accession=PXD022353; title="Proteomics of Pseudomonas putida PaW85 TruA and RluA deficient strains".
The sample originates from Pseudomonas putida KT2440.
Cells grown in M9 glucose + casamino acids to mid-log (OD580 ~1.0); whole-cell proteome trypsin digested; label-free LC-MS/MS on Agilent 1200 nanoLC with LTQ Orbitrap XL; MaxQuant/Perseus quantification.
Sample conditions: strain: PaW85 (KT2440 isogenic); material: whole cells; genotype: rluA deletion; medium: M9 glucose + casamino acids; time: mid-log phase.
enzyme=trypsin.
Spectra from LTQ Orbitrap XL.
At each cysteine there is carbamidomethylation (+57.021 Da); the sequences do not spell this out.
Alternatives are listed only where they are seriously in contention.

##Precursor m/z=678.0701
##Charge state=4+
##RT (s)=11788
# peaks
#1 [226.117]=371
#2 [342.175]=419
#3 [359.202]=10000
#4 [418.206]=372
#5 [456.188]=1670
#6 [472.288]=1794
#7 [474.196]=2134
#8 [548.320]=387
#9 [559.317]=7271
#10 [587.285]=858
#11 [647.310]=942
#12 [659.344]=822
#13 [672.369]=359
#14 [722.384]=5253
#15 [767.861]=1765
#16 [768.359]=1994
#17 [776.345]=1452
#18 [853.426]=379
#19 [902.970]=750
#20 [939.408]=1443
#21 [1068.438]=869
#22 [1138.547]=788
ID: EFNTIAVDDGIAMGHDGMLYSLPSR, good, 90%
Modifications: none
Molecular formula: C117H181N31O39S2
Monoisotopic mass: 2708.2574 Da
Precursor error: -2.3 ppm
Bond coverage: 6 of 24
Species: Pseudomonas putida
Matched peaks:
mz,ion
342.175,y3-NH3
359.202,y3
472.288,y4
474.196,b4-H2O
559.317,y5
587.285,b5-H2O
722.384,y6
767.861,y14++
768.359,y14++ 13C
1138.547,y10